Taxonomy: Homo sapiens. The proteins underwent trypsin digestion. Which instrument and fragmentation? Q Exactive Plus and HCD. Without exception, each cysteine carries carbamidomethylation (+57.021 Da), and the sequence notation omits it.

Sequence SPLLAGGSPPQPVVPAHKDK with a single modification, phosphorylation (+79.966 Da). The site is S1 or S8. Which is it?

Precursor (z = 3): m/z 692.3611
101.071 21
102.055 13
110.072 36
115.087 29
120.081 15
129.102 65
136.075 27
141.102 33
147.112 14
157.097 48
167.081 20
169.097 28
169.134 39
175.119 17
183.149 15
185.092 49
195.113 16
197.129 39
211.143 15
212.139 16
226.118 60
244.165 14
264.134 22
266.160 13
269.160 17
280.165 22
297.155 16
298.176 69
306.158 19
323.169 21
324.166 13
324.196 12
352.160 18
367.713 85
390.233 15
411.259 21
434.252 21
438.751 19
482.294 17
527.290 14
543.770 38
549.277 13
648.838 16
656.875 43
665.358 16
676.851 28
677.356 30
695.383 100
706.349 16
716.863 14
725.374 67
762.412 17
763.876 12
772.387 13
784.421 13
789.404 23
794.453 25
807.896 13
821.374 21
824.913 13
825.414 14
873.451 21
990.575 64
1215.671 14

The position is S8, as in SPLLAGGS[Phospho]PPQPVVPAHKDK. b2 at 185.092, b3 at 298.176 and b4 at 411.259: consistent with S8, not with S1.

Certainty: firm
Assigned peaks:
101.071	immonium Q
110.072	immonium H
129.102	y1-H2O
147.112	y1
157.097	a2
167.081	b2-H2O
185.092	b2
280.165	b3-H2O
298.176	b3
306.158	int. PAH
323.169	int. PPQ
390.233	y3
411.259	b4
434.252	int. PAHK
438.751	y8-NH3++
482.294	b5
527.290	y4
549.277	int. PAHKD
656.875	y12++
665.358	b8-H3PO4
695.383	y6
762.412	b9-H3PO4
794.453	y7
990.575	y9
1215.671	y11